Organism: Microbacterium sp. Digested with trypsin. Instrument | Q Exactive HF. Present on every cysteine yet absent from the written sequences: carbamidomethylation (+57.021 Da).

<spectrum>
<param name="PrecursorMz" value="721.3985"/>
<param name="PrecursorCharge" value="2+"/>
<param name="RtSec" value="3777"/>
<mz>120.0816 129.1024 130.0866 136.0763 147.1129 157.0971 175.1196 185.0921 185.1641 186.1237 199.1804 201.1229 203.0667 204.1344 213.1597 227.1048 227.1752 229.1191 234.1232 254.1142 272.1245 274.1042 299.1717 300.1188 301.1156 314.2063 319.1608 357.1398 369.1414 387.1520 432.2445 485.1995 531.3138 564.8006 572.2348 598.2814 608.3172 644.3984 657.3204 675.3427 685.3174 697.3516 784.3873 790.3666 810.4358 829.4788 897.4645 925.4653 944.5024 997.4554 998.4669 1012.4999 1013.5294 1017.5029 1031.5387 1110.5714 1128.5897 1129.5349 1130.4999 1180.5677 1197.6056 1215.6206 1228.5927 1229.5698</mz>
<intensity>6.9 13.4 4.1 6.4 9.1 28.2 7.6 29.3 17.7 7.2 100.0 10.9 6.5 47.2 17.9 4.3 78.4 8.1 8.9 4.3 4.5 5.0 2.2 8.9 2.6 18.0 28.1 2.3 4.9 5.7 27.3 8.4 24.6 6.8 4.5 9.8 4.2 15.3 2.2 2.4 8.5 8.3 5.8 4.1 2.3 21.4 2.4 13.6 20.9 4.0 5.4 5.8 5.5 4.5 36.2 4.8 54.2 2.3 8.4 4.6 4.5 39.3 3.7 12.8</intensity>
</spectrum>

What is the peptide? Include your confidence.
LLSPSDGQIVLDGK (confidence 99%)

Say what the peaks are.
a2 199.1804; b2 227.1752; y11 1128.5897; y2 204.1344; y12 1215.6206; y10 1031.5387; int SP 185.0921; int SP-28 157.0971; y3 319.1608; y4 432.2445; y5 531.3138; y8 829.4788; y9 944.5024; b3 314.2063; int IV 213.1597; int IV-28 185.1641; y6 644.3984; y1-18 129.1024; int LS 201.1229; int PSDGQI 598.2814; y1 147.1129; int PSD 300.1188; int PSDGQ 485.1995; int LD 229.1191; y2-18 186.1237; y11^2 564.8006; int SD 203.0667; int SPSD 387.1520; y10-18 1013.5294; y11-18 1110.5714; int SPS 272.1245; y12-18 1197.6056; int SPS-18 254.1142; y12^2 608.3172; y1-17 130.0866; int DGQ 301.1156; int PSDG 357.1398; int GQI 299.1717

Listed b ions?
b2 and b3.

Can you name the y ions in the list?
y1, y2, y3, y4, y5, y6, y8, y9, y10, y11 and y12.